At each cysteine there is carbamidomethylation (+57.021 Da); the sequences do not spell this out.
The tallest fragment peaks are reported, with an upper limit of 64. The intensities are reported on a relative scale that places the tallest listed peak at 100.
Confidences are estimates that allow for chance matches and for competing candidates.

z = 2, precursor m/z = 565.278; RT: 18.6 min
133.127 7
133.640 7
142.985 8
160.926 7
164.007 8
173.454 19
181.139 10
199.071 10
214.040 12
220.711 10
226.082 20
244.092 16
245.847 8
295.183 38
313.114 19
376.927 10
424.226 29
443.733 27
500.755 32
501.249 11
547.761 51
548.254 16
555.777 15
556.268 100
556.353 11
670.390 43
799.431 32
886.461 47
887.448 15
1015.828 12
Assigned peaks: {"y1": 181.139, "b2-H2O": 226.082, "b2": 244.092, "y2": 295.183, "b3-H2O": 313.114, "y3": 424.226, "y7(2+)": 443.733, "y8(2+)": 500.755, "p-H2O(2+)": 556.268, "y4": 556.353, "y5": 670.390, "y6": 799.431, "y7": 886.461}
First choice: ENSENK[Label:2H(4)]ENR[Label:13C(6)]
Certainty: 0.99
Modified residues: a SILAC label on K6 and a heavy SILAC label on R9
Intensity explained: 65%
Cleavages seen: 8 of 8
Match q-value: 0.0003
Protein: Ubiquitin-associated protein 2 (UBAP2, Q5T6F2)
Location: 112-120
Observed mass: 1128.541 Da
Residues the ladder does not order: none

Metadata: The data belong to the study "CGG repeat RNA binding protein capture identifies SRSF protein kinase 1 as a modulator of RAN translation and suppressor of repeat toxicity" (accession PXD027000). The sample is from Homo sapiens. The sample: strain: HEK293T; material: cells; extract: FLAG pull-down of PP7-tagged RNA. Digestion was done with trypsin. Instrument used: Orbitrap Fusion. Fragmentation used: HCD.